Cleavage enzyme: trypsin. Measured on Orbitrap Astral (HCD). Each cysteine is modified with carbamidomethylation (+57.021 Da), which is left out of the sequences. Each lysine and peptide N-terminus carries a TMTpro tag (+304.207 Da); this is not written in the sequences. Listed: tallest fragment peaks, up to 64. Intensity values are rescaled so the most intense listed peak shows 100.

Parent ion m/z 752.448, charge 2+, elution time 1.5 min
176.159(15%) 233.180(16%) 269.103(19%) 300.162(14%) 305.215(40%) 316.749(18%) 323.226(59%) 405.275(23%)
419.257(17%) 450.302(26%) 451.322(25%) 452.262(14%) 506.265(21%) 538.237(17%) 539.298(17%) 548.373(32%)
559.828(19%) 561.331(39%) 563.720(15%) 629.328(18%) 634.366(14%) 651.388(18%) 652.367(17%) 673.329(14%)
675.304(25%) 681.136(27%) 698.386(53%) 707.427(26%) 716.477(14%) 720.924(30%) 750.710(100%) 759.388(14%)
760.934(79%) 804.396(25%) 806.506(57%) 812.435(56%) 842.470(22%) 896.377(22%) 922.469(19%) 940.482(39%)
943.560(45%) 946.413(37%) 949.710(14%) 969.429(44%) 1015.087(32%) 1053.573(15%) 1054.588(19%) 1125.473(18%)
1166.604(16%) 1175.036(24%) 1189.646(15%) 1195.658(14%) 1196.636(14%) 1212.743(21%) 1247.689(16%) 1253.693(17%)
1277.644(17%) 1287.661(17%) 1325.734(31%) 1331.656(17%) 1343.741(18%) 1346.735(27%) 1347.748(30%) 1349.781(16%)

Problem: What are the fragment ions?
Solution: y4 (806.51), b4 (812.44), b3 (698.39), y5 (943.56), intact tag (305.22), b2 (561.33), b5 (940.48), y1 (451.32), a1 (405.28), b5-H2O (922.47), y6-NH3 (1054.59), b6 (1053.57)

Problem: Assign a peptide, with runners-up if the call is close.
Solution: QQHNQLK 98%

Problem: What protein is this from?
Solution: Rab GTPase-binding effector protein 1 (RABEP1, Q15276), residues 271 to 277.